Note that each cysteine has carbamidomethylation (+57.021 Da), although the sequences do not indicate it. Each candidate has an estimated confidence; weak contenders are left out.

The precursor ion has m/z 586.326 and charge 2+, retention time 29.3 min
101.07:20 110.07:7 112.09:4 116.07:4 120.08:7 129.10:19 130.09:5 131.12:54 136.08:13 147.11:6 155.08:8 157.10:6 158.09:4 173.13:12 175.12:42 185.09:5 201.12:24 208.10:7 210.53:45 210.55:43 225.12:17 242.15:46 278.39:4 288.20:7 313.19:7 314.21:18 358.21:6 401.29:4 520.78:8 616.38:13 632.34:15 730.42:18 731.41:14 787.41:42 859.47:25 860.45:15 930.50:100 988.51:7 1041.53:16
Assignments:
175.12 → y1
288.20 → y2
401.29 → y3
616.38 → y5
730.42 → y6
859.47 → y7
930.50 → y8
242.15 → b2
313.19 → b3
158.09 → y1-NH3
1041.53 → y9-NH3
520.78 → y9-H2O^2
225.12 → b2-NH3
101.07 → Imm-Q
112.09 → Imm-R-NH3
Best candidate: LQAENSQLLR - 0.99
Chemical formula: C49H86N16O17
Bonds covered: 7 of 9
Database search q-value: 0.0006
Taxon: Macrostomum lignano

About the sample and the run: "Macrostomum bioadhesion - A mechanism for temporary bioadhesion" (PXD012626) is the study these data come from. The sample was obtained from Macrostomum lignano. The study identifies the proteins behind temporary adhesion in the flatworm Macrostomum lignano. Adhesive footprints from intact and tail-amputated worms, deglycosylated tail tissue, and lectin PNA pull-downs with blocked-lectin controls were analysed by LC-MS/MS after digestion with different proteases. Experimental condition: strain: DV1; material: tail tissue; extract: deglycosylated. Digestion was done with trypsin. The instrument in this experiment was Q Exactive; ions were fragmented by HCD.